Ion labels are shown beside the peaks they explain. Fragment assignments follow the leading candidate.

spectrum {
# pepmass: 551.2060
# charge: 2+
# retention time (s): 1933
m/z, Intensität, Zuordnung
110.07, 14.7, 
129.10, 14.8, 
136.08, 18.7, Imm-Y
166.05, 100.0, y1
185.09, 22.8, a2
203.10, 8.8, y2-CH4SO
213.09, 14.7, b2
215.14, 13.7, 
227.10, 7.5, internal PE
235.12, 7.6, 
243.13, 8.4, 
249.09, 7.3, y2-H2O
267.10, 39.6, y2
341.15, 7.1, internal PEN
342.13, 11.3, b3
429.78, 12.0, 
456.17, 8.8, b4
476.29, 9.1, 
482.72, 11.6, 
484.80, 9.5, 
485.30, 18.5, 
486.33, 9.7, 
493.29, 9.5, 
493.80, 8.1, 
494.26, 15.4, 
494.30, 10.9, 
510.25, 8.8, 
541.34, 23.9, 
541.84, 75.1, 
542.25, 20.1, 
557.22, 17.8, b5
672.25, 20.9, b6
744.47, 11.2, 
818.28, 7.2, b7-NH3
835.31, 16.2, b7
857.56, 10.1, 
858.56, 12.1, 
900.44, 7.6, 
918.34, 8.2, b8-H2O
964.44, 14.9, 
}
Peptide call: DPENTDYTM(ox) (99%)
Protein: Splicing factor YJU2 (YJU2, Q9BW85); Species: Homo sapiens; Neutral mass: 1100.397 Da

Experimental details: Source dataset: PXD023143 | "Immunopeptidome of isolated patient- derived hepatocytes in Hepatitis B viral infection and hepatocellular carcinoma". Sample from Homo sapiens. Prep note: protease digestion skipped. MS instrument: Orbitrap Fusion Lumos | fragmentation: HCD.